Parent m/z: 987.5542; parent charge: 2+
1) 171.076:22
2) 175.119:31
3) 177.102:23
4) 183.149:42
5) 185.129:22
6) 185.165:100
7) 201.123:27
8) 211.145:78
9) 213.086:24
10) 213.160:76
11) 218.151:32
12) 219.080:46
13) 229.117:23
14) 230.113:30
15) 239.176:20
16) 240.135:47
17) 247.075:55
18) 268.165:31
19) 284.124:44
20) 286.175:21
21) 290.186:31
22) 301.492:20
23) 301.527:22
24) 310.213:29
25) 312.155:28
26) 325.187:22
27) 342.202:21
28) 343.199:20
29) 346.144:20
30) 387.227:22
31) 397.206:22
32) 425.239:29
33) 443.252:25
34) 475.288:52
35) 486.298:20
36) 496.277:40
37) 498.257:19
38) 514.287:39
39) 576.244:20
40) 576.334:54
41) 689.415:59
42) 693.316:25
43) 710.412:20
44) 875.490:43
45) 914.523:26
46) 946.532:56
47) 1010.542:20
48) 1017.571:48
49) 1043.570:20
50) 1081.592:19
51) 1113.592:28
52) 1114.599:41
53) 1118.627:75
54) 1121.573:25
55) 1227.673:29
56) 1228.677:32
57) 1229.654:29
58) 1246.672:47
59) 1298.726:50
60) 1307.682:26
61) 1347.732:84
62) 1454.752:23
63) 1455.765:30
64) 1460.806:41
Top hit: LVETALTQTAAWLTGSLAK [0.99]
Chemical formula: C89H148N22O28
Monoisotopic mass: 1973.0833 Da
Error: +5.3 ppm
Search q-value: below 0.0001
Peak assignments: 185.129 (int AL) | 185.165 (a2) | 201.123 (y2-NH3) | 213.160 (b2) | 218.151 (y2) | 229.117 (int VE) | 230.113 (int TQ) | 268.165 (int TAL-H2O) | 286.175 (int TAL) | 325.187 (int LTQ-H2O) | 342.202 (b3) | 343.199 (int LTQ) | 425.239 (b4-H2O) | 443.252 (b4) | 475.288 (y5) | 496.277 (b5-H2O) | 514.287 (b5) | 576.334 (y6) | 689.415 (y7) | 710.412 (b7-H2O) | 875.490 (y8) | 946.532 (y9) | 1010.542 (b10-H2O) | 1017.571 (y10) | 1081.592 (b11-H2O) | 1118.627 (y11) | 1228.677 (y12-H2O) | 1229.654 (y12-NH3) | 1246.672 (y12) | 1347.732 (y13) | 1460.806 (y14)

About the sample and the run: The sample was taken from Streptomyces peucetius subsp. caesius. The proteins were cleaved with trypsin. Instrument: Q Exactive HF; fragmentation: HCD.